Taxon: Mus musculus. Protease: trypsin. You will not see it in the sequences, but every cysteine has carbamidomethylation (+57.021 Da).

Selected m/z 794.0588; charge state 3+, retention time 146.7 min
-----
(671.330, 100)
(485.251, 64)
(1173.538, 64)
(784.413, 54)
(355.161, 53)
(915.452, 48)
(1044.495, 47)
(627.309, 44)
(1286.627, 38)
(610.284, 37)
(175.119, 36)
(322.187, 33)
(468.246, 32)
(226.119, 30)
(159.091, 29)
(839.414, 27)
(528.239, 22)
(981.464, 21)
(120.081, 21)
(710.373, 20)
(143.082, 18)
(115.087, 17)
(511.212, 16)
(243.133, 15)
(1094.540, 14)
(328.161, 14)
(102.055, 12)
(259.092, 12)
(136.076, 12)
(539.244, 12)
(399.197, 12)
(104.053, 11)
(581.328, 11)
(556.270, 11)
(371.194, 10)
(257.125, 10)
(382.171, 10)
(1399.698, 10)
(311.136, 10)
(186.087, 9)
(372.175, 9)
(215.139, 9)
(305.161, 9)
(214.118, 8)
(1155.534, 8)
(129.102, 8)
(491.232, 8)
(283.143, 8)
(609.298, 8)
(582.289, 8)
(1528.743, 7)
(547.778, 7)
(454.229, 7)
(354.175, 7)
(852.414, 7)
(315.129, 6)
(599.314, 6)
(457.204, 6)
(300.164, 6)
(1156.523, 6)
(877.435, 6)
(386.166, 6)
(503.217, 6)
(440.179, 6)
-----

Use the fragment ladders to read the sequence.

Precursor: m/z 794.0588; charge: 3+; neutral mass: 2379.155 Da.

Beginning at water plus a proton (19.018), read the y ions from the C-terminus:
y1 175.119: +156.101 = R
y2 322.187: +147.068 = F
y3 485.251: +163.064 = Y
y4 671.330: +186.079 = W
y5 784.413: +113.083 = L/I
y6 915.452: +131.039 = M
y7 1044.495: +129.043 = E
y8 1173.538: +129.043 = E
y9 1286.627: +113.089 = L/I
y10 1399.698: +113.071 = L/I
y11 1528.743: +129.045 = E
From the final y ion to the full peptide (MH+): 851.42 = a gap (residues unknown)

Take a proton (1.007) as the start and read the b series from the N-terminus:
b2 143.082: +142.075 = maybe A + A
b3 214.118: +71.036 = A
b4 328.161: +114.043 = N
b5 399.197: +71.036 = A
b6 528.239: +129.042 = E
b7 627.309: +99.070 = V
b9 852.414: +225.105 = maybe P + Q; order not shown
b10 981.464: +129.050 = E
b11 1094.540: +113.076 = L/I

Result: [gap 142.075]ANAEV[gap 225.105]ELLEEMLWYFR, incomplete where a mass is shown. I and L are not distinguished.

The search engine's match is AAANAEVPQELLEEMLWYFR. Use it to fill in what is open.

Gap 142.075 -> AA (142.074)
Gap 225.105 -> PQ (225.111)
Whole peptide: calculated 2379.157 Da, measured 2379.155.

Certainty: near certain
Peak labels:
ion	m/z
y1+	175.12
y2+	322.19
y3+	485.25
y4+	671.33
y5+	784.41
y6+	915.45
y7+	1044.50
y8+	1173.54
y9+	1286.63
y10+	1399.70
y11+	1528.74
y13++	877.44
b2+	143.08
b3+	214.12
b4+	328.16
b5+	399.20
b6+	528.24
b7+	627.31
b9+	852.41
b10+	981.46
b11+	1094.54
y2-NH3+	305.16
y8-H2O+	1155.53
y8-NH3+	1156.52
b4-NH3+	311.14
b5-NH3+	382.17
b6-NH3+	511.21
b7-H2O+	609.30
b7-NH3+	610.28
a2+	115.09
a4+	300.16
a7+	599.31
int(AN)	186.09
int(EL-CO)	215.14
int(PQ)	226.12
int(EL)	243.13
int(AAN)	257.13
int(EE)	259.09
int(NAE)	315.13
int(PQE)	355.16
int(QEL)	371.19
int(LEE)	372.18
int(ANAE)	386.17
int(EVPQ)	454.23
int(PQEL)	468.25
int(LEEM)	503.22
int(PQELL)	581.33
int(PQELLE)	710.37
imm. E	102.06
imm. M	104.05
imm. F	120.08
imm. Y	136.08
imm. W	159.09